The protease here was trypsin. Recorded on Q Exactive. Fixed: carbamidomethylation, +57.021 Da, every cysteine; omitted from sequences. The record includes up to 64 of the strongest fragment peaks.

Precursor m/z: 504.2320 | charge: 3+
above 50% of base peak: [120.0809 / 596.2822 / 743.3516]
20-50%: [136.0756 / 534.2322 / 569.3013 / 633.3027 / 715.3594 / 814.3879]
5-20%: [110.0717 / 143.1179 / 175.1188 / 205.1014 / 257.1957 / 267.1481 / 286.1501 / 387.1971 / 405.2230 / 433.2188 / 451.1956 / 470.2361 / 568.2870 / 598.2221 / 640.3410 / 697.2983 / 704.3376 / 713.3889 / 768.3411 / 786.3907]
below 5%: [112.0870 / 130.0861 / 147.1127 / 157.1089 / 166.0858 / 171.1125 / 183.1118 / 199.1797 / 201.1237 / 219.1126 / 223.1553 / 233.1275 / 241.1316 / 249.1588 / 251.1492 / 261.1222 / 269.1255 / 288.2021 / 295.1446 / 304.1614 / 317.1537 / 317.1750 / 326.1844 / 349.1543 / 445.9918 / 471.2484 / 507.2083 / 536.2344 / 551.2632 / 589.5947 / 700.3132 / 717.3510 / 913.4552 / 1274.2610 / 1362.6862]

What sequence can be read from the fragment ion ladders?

The precursor is at m/z 504.2320, its charge is 3+, and its neutral mass is 1509.674 Da.

y fragments, read from the C-terminus, starting with one water and one proton (19.018):
y1 175.1188: +156.1010 = R
y2 304.1614: +129.0426 = E
y3 451.1956: +147.0342 = M(+15.99)
y5 697.2983: +246.1027 = possibly M(+15.99) + V (order not shown)
y6 768.3411: +71.0428 = A
How far from the last y ion to MH+? 742.34 = an unread stretch

The b ions, taken from the N-terminus, build up from a proton (1.007):
b2 286.1501: +285.1428 = possibly E + R, or V + W (order not shown)
b3 433.2188: +147.0687 = F
b4 596.2822: +163.0634 = Y
b5 743.3516: +147.0694 = F
b6 814.3879: +71.0363 = A
b7 913.4552: +99.0673 = V

Joining the ladders at b 913.4552 and y 451.1956: 147.04 = M(+15.99)

These steps get as far as <285.1428>FYFAVM[Oxidation]M[Oxidation]ER, leaving the gaps open.

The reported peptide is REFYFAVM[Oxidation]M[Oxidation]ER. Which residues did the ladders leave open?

285.1428: RE, 285.144 by calculation
Total: 1509.674 Da calculated, 1509.674 Da from the precursor.

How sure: confident, 99%
Peak labels:
112.0870  imm(R-NH3)
120.0809  imm(F)
136.0756  imm(Y)
143.1179  internal-AV-CO
157.1089  y1-H2O
171.1125  internal-AV
175.1188  y1
219.1126  internal-FA
269.1255  b2-NH3
286.1501  b2
304.1614  y2
317.1537  y5-CH4SO^2+
349.1543  y5^2+
387.1971  y3-CH4SO
405.2230  a3
433.2188  b3
451.1956  y3
534.2322  y4-CH4SO
568.2870  a4
596.2822  b4
633.3027  y5-CH4SO
697.2983  y5
704.3376  y6-CH4SO
715.3594  a5
743.3516  b5
768.3411  y6
786.3907  a6
814.3879  b6
913.4552  b7